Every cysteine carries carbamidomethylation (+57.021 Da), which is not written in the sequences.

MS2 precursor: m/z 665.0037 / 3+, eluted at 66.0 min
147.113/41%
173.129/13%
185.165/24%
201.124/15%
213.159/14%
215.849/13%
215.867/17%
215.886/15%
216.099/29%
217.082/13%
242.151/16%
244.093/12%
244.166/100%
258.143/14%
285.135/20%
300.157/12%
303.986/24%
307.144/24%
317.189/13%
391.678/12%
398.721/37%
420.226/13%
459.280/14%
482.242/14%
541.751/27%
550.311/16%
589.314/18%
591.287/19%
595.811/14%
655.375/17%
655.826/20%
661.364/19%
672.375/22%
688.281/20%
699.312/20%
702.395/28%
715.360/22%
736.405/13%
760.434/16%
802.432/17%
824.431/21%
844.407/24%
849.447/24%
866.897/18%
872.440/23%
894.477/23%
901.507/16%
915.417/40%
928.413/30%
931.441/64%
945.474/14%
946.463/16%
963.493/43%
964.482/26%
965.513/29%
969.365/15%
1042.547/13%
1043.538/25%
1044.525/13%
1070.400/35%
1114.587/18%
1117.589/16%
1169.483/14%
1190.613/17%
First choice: ELLHNIENVSEDQLDPK, probability 0.90
Formula: C85H137N23O32; Intensity explained: 33%; Cleavages seen: 7 of 16; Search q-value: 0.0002; Source protein: Guanylate binding protein family member 6 (LOC513659, F1N1I1); Position in protein: 244-260; Organism: Bos taurus; Order not shown by the fragments: E1-E7, D12-D15
Assigned peaks:
147.113/41% [y1]
173.129/13% [n/a]
185.165/24% [n/a]
201.124/15% [n/a]
213.159/14% [n/a]
215.849/13% [n/a]
215.867/17% [n/a]
215.886/15% [n/a]
216.099/29% [n/a]
217.082/13% [n/a]
242.151/16% [n/a]
244.093/12% [n/a]
244.166/100% [y2]
258.143/14% [n/a]
285.135/20% [n/a]
300.157/12% [n/a]
303.986/24% [n/a]
307.144/24% [n/a]
317.189/13% [n/a]
391.678/12% [n/a]
398.721/37% [n/a]
420.226/13% [n/a]
459.280/14% [n/a]
482.242/14% [b8^2+]
541.751/27% [n/a]
550.311/16% [n/a]
589.314/18% [b5-H2O]
591.287/19% [n/a]
595.811/14% [n/a]
655.375/17% [n/a]
655.826/20% [n/a]
661.364/19% [n/a]
672.375/22% [n/a]
688.281/20% [n/a]
699.312/20% [n/a]
702.395/28% [b6-H2O]
715.360/22% [y6]
736.405/13% [n/a]
760.434/16% [n/a]
802.432/17% [n/a]
824.431/21% [n/a]
844.407/24% [y7]
849.447/24% [b7]
866.897/18% [b15-NH3^2+]
872.440/23% [n/a]
894.477/23% [n/a]
901.507/16% [n/a]
915.417/40% [b16-NH3^2+]
928.413/30% [n/a]
931.441/64% [y8]
945.474/14% [b8-H2O]
946.463/16% [b8-NH3]
963.493/43% [b8]
964.482/26% [n/a]
965.513/29% [n/a]
969.365/15% [n/a]
1042.547/13% [n/a]
1043.538/25% [n/a]
1044.525/13% [n/a]
1070.400/35% [n/a]
1114.587/18% [n/a]
1117.589/16% [n/a]
1169.483/14% [n/a]
1190.613/17% [n/a]
Apparently also in the isolation window: GHVFEETQVAGTPM(+15.99)FVVK, charge 3, m/z 664.67; its peaks: b6 699.31, y6 736.41, y8 894.48, b8 928.41, y9 965.51

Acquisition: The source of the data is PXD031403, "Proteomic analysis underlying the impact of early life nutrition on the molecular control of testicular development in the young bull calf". Biological source: Bos taurus. Sample conditions: material: testes parenchyma. Protease used: trypsin. Run on Q Exactive, fragmented with HCD.